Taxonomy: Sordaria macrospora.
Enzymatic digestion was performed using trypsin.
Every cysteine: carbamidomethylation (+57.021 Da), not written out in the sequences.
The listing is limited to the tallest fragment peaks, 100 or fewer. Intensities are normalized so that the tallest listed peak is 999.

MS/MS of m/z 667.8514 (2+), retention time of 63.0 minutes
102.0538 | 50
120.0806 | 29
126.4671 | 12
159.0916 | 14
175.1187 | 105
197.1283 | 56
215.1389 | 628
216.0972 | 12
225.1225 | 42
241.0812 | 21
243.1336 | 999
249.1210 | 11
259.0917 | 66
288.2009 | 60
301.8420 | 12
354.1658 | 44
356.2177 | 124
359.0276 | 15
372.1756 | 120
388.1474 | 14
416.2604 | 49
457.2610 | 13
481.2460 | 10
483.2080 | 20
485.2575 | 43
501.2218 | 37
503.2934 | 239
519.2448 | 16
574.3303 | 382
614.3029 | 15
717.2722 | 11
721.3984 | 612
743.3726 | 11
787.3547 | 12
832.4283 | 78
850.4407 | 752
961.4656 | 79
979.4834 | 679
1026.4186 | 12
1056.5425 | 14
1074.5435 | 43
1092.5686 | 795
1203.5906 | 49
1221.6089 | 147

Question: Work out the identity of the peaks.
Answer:
- 175.1187: y(1)
- 288.2009: y(2)
- 416.2604: y(3)
- 503.2934: y(4)
- 574.3303: y(5)
- 721.3984: y(6)
- 850.4407: y(7)
- 979.4834: y(8)
- 1092.5686: y(9)
- 1221.6089: y(10)
- 243.1336: b(2)
- 356.2177: b(3)
- 485.2575: b(4)
- 614.3029: b(5)
- 832.4283: y(7)-H2O
- 961.4656: y(8)-H2O
- 1203.5906: y(10)-H2O
- 225.1225: b(2)-H2O
- 215.1389: a(2)
- 216.0972: SQ internal
- 241.0812: EE-H2O internal
- 259.0917: EE internal
- 354.1658: ELE-H2O internal
- 372.1756: ELE internal
- 501.2218: ELEE internal
- 519.2448: LEEF internal
- 102.0538: Imm-E
- 120.0806: Imm-F

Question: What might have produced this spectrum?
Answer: IELEEFASQIR (99%)

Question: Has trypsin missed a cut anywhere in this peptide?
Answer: None.